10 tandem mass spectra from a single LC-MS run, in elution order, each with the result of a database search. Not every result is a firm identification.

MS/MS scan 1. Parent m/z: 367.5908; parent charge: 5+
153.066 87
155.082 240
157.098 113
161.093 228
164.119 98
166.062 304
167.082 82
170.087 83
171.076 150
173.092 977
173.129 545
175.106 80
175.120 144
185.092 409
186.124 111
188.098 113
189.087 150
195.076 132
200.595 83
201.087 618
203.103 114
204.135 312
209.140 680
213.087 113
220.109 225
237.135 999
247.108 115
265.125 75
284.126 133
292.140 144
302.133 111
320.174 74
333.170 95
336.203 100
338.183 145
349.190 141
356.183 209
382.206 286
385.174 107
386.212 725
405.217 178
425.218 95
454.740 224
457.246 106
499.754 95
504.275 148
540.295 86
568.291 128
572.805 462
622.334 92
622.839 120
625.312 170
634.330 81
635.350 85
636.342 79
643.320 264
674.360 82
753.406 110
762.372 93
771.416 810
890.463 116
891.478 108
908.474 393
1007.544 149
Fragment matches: 161.093 [int. TS-28]; 171.076 [int. TS-18]; 173.092 [a2]; 175.106 [int. TT-28]; 185.092 [int. TT-18]; 186.124 [y2-18]; 189.087 [int. TS]; 201.087 [b2]; 203.103 [int. TT]; 204.135 [y2]; 209.140 [int. VH-28]; 237.135 [int. VH]; 284.126 [b3-18]; 292.140 [int. PH[+57.0215]]; 302.133 [b3]; 320.174 [int. TVH-18]; 336.203 [int. VHV]; 338.183 [int. TVH]; 382.206 [y9^3]; 385.174 [b4-18]; 386.212 [y6^2]; 425.218 [int. STVH]; 454.740 [y7^2]; 504.275 [y8^2]; 568.291 [int. PH[+57.0215]LY]; 572.805 [y9^2]; 622.334 [y10^2]; 622.839 [y10^2 iso1]; 625.312 [int. PH[+57.0215]LYG]; 674.360 [y5]; 771.416 [y6]; 908.474 [y7]; 1007.544 [y8]
Peptide: AETTSTVHVHPH[+57.0215]LYGK [fair, 70%]; something else [speculative, 30%]
Measured neutral mass: 1832.918 Da

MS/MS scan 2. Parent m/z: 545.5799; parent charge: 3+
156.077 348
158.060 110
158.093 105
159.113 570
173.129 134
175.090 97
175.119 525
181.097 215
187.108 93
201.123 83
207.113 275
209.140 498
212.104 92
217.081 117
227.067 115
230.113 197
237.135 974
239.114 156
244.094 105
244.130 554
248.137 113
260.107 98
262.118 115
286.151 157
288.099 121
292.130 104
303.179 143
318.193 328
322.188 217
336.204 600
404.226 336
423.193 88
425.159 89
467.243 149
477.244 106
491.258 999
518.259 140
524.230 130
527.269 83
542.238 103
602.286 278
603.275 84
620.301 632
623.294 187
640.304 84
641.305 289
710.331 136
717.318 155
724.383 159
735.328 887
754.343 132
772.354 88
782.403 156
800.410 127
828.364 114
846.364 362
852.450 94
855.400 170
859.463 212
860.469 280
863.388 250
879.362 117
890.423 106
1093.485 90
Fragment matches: 158.093 [y1-17]; 175.119 [y1]; 209.140 [int. HV-28]; 212.104 [int. TQ-18]; 217.081 [int. ES]; 230.113 [int. TQ]; 237.135 [int. HV]; 244.094 [int. QD]; 260.107 [int. MQ]; 286.151 [y2-17]; 288.099 [b2-18]; 303.179 [y2]; 336.204 [int. HVV]; 404.226 [y3]; 423.193 [y7-18^2]; 425.159 [b3-18]; 467.243 [int. HVVM]; 491.258 [y4]; 524.230 [b4-18]; 542.238 [b4]; 602.286 [y5-18]; 603.275 [y5-17]; 620.301 [y5]; 623.294 [b5-18]; 641.305 [b5]; 717.318 [y6-18]; 735.328 [y6]; 772.354 [b6]; 846.364 [y7-17]; 863.388 [y7]
Peptide: SW[+31.9898]HVVMQDESTQR [good, 85%]; something else [speculative, 15%]
Chemical formula: C67H103N21O25S
Calculated monoisotopic mass: 1633.7155 Da
Bond coverage: 9 of 12
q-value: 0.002
Measured neutral mass: 1633.718 Da

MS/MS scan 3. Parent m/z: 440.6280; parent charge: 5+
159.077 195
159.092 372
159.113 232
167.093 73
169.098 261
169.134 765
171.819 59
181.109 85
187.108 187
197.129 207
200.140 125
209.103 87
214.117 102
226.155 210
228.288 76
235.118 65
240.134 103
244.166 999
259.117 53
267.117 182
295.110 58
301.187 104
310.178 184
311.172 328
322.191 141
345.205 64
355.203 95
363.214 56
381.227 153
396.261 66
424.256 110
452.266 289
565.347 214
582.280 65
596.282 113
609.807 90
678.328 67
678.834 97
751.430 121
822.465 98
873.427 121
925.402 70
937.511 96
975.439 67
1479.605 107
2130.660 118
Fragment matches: 159.077 [int. SA]; 159.092 [imm(W)]; 159.113 [a2]; 169.098 [b2-18]; 169.134 [int. PV-28]; 181.109 [int. AH-28]; 187.108 [b2]; 197.129 [int. PV]; 209.103 [int. AH]; 226.155 [y2-18]; 235.118 [int. HP]; 240.134 [b3-18]; 244.166 [y2]; 311.172 [int. PVN]; 322.191 [int. LAH]; 355.203 [b4]; 363.214 [y3-18]; 381.227 [y3]; 424.256 [int. PVNL]; 452.266 [y4]; 565.347 [y5]; 609.807 [y10^2]; 678.328 [y11^2]; 678.834 [y11^2 iso1]; 751.430 [y6]; 822.465 [y7]; 873.427 [y14^2]
Peptide: VSAPVNLYHSH[+57.0215]DAWLAHPK [tentative, 60%]; VSAPVNLYHSHD[+57.0215]AWLAHPK [speculative, 10%]; VSAPVNLYH[+57.0215]SHDAWLAHPK [speculative, 5%]; something else [speculative, 25%]
Measured neutral mass: 2198.104 Da

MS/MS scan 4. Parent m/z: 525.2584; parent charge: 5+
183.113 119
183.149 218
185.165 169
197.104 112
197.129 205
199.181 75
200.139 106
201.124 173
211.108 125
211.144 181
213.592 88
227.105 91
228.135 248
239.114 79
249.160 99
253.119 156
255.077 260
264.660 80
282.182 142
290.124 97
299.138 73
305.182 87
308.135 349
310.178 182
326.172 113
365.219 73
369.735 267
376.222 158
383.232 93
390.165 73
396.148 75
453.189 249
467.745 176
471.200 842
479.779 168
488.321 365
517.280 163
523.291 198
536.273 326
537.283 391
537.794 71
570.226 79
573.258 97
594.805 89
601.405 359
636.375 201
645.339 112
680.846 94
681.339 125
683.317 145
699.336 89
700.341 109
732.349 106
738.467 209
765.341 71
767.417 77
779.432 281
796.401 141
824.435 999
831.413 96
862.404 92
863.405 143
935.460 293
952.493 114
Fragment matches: 290.124 [b2-18]; 308.135 [b2]; 326.172 [int. PVE]; 369.735 [y6^2]; 453.189 [b3-18]; 471.200 [b3]; 479.779 [y8^2]; 488.321 [y4]; 573.258 [b9-18^2]; 594.805 [y10^2]; 601.405 [y5]; 680.846 [y12^2]; 738.467 [y6]
Peptide: [+42.0106]-HQYPVEEHTVATDDGYHLTVLR [tentative, 40%]; something else [tentative, 60%]
Measured neutral mass: 2621.256 Da

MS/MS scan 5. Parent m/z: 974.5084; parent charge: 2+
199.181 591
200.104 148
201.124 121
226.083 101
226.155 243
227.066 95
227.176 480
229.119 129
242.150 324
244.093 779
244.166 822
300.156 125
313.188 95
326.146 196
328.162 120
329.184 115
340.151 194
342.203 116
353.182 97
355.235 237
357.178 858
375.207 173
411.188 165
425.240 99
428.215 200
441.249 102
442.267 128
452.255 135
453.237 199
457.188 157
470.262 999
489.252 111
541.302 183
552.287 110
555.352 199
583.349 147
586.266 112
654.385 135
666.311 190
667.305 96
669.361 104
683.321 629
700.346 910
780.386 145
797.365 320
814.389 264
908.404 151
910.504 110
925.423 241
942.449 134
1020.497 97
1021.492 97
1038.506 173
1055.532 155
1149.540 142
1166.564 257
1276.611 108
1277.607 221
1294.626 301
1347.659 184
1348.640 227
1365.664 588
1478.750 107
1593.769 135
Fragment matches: none made
Peptide: none found
Measured neutral mass: 1947.002 Da

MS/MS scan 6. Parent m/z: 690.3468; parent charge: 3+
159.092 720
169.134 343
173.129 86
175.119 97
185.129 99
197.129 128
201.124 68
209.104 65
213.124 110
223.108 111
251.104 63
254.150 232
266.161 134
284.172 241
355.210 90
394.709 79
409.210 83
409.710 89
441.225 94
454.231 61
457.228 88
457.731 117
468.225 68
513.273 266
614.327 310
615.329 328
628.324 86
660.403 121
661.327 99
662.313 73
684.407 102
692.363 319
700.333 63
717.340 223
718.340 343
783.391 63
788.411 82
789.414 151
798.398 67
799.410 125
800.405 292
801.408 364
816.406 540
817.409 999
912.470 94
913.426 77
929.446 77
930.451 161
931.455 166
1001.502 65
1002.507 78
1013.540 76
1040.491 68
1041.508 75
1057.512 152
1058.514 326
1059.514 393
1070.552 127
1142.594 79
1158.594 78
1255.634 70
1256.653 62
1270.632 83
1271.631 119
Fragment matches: 159.092 [imm(W)]; 185.129 [a2]; 213.124 [b2]; 254.150 [int. GVP]; 266.161 [y2-18]; 284.172 [y2]; 355.210 [y3]; 441.225 [int. HFGV]; 454.231 [int. PVGAE]; 457.228 [b8^2]; 513.273 [y5]; 614.327 [y6]; 717.340 [b6]; 788.411 [a7]; 798.398 [b7-18]; 800.405 [y7]; 816.406 [b7]; 929.446 [y8]; 1040.491 [y10-17]; 1057.512 [y10]
Peptide: [+42.0106]-VAYHFGVPVGAEWTGTAHK [good, 85%]; something else [speculative, 15%]
Chemical formula: C97H137N25O26
Calculated monoisotopic mass: 2068.0167 Da
Bond coverage: 11 of 18
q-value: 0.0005
Measured neutral mass: 2068.019 Da

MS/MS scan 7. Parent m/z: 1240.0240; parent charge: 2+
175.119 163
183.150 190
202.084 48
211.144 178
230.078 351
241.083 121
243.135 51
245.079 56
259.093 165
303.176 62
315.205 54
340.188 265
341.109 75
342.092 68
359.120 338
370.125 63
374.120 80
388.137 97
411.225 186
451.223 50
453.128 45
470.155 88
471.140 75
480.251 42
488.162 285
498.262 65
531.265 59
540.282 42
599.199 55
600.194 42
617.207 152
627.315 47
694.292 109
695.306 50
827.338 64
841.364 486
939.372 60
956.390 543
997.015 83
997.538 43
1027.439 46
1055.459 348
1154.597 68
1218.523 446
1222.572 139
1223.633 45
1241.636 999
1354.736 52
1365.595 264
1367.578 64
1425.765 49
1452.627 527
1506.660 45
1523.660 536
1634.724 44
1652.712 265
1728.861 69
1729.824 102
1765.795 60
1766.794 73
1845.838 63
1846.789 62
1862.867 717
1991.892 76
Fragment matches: 175.119 [y1]; 183.150 [int. PL-28]; 202.084 [a2]; 211.144 [int. PL]; 230.078 [b2]; 241.083 [int. EE-18]; 243.135 [int. LE]; 245.079 [int. DE]; 259.093 [int. EE]; 303.176 [y2]; 340.188 [int. EPL]; 341.109 [b3-18]; 342.092 [b3-17]; 359.120 [b3]; 370.125 [int. EEE-18]; 374.120 [int. DEE]; 388.137 [int. EEE]; 411.225 [int. PLEA]; 470.155 [b4-18]; 471.140 [b4-17]; 488.162 [b4]; 531.265 [y4]; 599.199 [b5-18]; 617.207 [b5]; 694.292 [y5]; 827.338 [b7]; 841.364 [y6]; 956.390 [b8]; 1055.459 [y8]; 1218.523 [y9]; 1365.595 [y10]; 1452.627 [y11]; 1523.660 [b13]; 1652.712 [y13]; 1765.795 [y14]; 1766.794 [y14 iso1]; 1991.892 [y16]
Peptide: NDEEEPLEASFYVDFM[+31.9898]NNQR [good, 90%]
Chemical formula: C105H151N27O41S
Calculated monoisotopic mass: 2478.0281 Da
Bond coverage: 17 of 19
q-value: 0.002
Measured neutral mass: 2478.033 Da

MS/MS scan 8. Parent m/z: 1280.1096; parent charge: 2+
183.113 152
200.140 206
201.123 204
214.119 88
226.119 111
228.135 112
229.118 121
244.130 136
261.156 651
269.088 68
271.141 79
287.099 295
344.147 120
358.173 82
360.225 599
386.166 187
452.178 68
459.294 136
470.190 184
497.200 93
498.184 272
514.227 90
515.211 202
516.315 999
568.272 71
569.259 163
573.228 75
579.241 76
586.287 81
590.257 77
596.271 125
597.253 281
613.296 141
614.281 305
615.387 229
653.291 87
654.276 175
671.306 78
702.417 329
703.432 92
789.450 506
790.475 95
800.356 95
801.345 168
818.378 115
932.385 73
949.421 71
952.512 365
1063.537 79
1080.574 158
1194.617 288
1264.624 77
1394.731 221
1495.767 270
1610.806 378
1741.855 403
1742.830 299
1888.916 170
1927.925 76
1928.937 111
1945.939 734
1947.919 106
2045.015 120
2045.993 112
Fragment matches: 201.123 [a2]; 214.119 [int. NV]; 229.118 [b2]; 244.130 [y2-17]; 261.156 [y2]; 271.141 [int. GNV]; 287.099 [int. DGN]; 344.147 [b3]; 360.225 [y3]; 386.166 [int. DGNV]; 459.294 [y4]; 497.200 [b5-18]; 498.184 [b5-17]; 515.211 [b5]; 516.315 [y5]; 586.287 [a6]; 596.271 [b6-18]; 597.253 [b6-17]; 614.281 [b6]; 615.387 [y6]; 653.291 [b7-18]; 654.276 [b7-17]; 671.306 [b7]; 702.417 [y7]; 789.450 [y8]; 800.356 [b8-18]; 801.345 [b8-17]; 818.378 [b8]; 932.385 [b9-17]; 952.512 [y9]; 1063.537 [y10-17]; 1080.574 [y10]; 1194.617 [y11]; 1264.624 [y12-17]; 1394.731 [y13]; 1495.767 [y14]; 1610.806 [y15]; 1741.855 [y16]; 1888.916 [y17]; 1927.925 [y18-18]; 1928.937 [y18-18 iso1]; 1945.939 [y18]; 2045.015 [y19]
Peptide: N[+0.9840]IDGNVGFMDTLSNQYSSVGVVNK [good, 90%]
Chemical formula: C109H171N29O40S
Calculated monoisotopic mass: 2558.1959 Da
Bond coverage: 19 of 23
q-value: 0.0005
Measured neutral mass: 2558.205 Da

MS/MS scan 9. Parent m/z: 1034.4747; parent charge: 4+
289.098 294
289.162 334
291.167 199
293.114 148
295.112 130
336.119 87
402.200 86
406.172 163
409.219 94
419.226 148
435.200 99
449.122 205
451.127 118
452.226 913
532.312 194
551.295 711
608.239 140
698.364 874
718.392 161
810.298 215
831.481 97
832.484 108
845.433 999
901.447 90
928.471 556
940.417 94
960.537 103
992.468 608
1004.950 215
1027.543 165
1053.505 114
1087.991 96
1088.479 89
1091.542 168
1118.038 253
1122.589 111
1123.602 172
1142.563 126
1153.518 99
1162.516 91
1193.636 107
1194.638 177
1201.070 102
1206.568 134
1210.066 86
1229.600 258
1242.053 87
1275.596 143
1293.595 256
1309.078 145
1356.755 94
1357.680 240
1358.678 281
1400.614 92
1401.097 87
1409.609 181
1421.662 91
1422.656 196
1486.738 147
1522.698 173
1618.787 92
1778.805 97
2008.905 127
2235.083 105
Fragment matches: 289.162 [y2]; 293.114 [int. YE]; 295.112 [int. MY]; 336.119 [int. YGD]; 435.200 [y3-17]; 452.226 [y3]; 551.295 [y4]; 608.239 [int. PSMYE]; 698.364 [y5]; 845.433 [y6]; 928.471 [y7-64]; 992.468 [y7]; 1027.543 [y8-64]; 1053.505 [b17^2]; 1091.542 [y8]; 1118.038 [b18^2]; 1142.563 [y9-64]; 1153.518 [y18^2]; 1201.070 [b20-18^2]; 1206.568 [y9]; 1210.066 [b20^2]; 1229.600 [y10-64]; 1275.596 [b21^2]; 1293.595 [y10]; 1421.662 [b23^2]; 1422.656 [y11]; 1522.698 [b25^2]; 1778.805 [y28-17^2]; 2235.083 [b18]
Peptide: IIYGDSTADTFK[+57.0215]HHWYLEPSMYESDVM[+15.9949]FFVYNR [speculative, 15%]; IIYGDSTADTFKH[+57.0215]HWYLEPSMYESDVM[+15.9949]FFVYNR [speculative, 10%]; IIYGDSTADTFKHH[+57.0215]WYLEPSMYESDVM[+15.9949]FFVYNR [speculative, 10%]; something else [fair, 65%]
Measured neutral mass: 4133.870 Da

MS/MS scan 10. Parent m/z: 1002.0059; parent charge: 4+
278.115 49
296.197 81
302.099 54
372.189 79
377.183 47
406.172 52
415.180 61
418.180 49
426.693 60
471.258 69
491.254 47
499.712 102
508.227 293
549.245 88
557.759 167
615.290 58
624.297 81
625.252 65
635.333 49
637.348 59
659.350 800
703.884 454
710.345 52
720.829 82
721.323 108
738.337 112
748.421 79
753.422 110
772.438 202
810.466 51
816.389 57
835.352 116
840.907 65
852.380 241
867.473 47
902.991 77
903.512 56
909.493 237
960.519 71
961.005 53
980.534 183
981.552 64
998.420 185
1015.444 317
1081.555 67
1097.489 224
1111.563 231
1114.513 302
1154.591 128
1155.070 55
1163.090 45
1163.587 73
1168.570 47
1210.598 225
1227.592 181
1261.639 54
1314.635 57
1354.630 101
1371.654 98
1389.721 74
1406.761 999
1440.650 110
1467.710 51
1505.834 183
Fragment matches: 278.115 [int. NY]; 296.197 [int. VPV]; 302.099 [int. DAD]; 377.183 [int. NYV]; 406.172 [int. YNQ]; 415.180 [int. DADI]; 418.180 [b7-17^2]; 426.693 [b7^2]; 491.254 [y5]; 499.712 [b8-17^2]; 508.227 [b8^2]; 549.245 [b9-17^2]; 557.759 [b9^2]; 625.252 [b5]; 635.333 [int. PVVMAH]; 659.350 [y7]; 703.884 [y14^2]; 710.345 [a6]; 738.337 [b6]; 753.422 [y15^2]; 772.438 [y8]; 835.352 [b7-17]; 840.907 [b15^2]; 852.380 [b7]; 867.473 [y17^2]; 902.991 [y18^2]; 909.493 [y9]; 960.519 [y19^2]; 980.534 [y10]; 998.420 [b8-17]; 1015.444 [b8]; 1081.555 [y21^2]; 1097.489 [b9-17]; 1111.563 [y11]; 1114.513 [b9]; 1154.591 [y22-17^2]; 1163.090 [y22^2]; 1163.587 [y22^2 iso1]; 1227.592 [b10]; 1314.635 [b11]; 1354.630 [b12-17]; 1371.654 [b12]; 1389.721 [y27^2]; 1406.761 [y14]; 1467.710 [b13-17]; 1505.834 [y15]
Peptide: HVC[+57.0215]NNLNYVISGIN[-17.0265]VYNQDADIVPVVMAHLPAGTSAR [speculative, 30%]; something else [fair, 70%]
Measured neutral mass: 4003.994 Da

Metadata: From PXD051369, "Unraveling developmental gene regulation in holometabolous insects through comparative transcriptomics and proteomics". This sample is of Bombyx mori origin. Sample details: material: whole animal; time: egg, freshly laid (white); stage: egg. Proteins were proteolysed with trypsin. The instrument in this experiment was Orbitrap Exploris 480; ions were fragmented by HCD.